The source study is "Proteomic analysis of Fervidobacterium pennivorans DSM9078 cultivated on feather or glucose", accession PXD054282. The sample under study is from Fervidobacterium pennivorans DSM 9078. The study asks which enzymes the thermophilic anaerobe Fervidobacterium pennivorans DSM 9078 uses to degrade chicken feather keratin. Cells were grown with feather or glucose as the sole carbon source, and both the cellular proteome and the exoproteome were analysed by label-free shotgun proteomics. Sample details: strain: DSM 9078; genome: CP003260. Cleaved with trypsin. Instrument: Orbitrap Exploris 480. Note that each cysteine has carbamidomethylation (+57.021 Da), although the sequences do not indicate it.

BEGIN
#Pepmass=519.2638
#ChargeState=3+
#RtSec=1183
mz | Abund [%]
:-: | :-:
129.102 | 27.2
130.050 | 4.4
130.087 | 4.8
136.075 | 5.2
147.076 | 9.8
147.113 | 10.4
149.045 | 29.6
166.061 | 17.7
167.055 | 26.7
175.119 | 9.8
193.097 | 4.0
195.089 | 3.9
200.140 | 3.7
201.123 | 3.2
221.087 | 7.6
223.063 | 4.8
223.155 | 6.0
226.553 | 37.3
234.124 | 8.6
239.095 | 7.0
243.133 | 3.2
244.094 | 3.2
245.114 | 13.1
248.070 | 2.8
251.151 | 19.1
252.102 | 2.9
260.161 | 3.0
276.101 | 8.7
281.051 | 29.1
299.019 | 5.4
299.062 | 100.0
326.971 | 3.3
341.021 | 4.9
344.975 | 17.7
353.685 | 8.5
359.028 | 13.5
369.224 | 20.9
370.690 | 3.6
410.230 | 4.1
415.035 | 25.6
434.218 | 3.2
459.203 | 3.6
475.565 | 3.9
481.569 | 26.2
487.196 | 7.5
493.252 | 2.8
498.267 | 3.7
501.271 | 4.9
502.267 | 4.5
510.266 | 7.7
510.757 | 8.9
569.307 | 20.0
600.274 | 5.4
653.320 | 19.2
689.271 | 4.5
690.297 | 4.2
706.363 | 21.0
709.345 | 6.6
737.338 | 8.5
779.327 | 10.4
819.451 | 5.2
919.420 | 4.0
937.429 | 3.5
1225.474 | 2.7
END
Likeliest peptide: IHGYEHLHAEPPR (99%)
Modifications: none; Mass error: +0.3 ppm; Bonds covered: 9 of 12; Source protein: Phenylalanine--tRNA ligase beta subunit (pheT, H9UCZ5); Protein positions: 461-473; Organism: Fervidobacterium pennivorans; Measured neutral mass: 1554.770 Da; Residues the ladder does not order: G3-E5
Annotation: y12^3 at 481.569 | y6 at 706.363 | y3 at 369.224 | y5 at 569.307 | y11^2 at 653.320 | b2 at 251.151 | y1 at 175.119 | y6^2 at 353.685 | b6 at 737.338 | int(HGYE) at 487.196 | a6 at 709.345 | a2 at 223.155 | b5 at 600.274 | y7 at 819.451 | Imm-Y at 136.075 | y7^2 at 410.230 | y4 at 498.267